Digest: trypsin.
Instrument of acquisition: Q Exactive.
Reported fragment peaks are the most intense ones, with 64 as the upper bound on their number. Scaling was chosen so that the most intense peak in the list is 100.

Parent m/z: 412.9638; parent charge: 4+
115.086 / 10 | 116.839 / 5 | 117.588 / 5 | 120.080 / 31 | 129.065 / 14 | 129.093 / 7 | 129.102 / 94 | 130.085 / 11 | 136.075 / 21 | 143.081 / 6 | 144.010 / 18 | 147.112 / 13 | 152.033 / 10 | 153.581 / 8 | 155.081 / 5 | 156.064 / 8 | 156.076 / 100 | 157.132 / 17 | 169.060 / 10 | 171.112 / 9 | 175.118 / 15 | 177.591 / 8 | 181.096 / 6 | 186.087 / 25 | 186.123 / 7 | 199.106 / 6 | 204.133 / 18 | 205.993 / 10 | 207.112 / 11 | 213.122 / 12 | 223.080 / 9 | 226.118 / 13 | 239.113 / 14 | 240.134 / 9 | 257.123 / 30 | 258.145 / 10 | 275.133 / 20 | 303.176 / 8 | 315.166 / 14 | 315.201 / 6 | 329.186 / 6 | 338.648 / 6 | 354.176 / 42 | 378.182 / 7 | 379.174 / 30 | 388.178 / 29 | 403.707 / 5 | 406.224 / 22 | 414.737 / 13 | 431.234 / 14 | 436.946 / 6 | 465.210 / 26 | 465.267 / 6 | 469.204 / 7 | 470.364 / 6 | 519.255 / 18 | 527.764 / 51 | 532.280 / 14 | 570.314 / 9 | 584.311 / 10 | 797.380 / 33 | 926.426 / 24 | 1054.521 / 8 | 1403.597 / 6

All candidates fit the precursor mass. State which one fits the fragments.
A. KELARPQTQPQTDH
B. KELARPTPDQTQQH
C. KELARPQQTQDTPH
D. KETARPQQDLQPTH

D - KETARPQQDLQPTH.

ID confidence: 99%
Assignments:
129.065  y2++
156.076  y1
177.591  y3++
239.113  y2-H2O
240.134  b2-H2O
257.123  y2
258.145  b2
354.176  y3
406.224  b7++
465.210  y4-NH3
469.204  int PQQD
519.255  b9-NH3++
527.764  b9++
584.311  b10++
1054.521  b9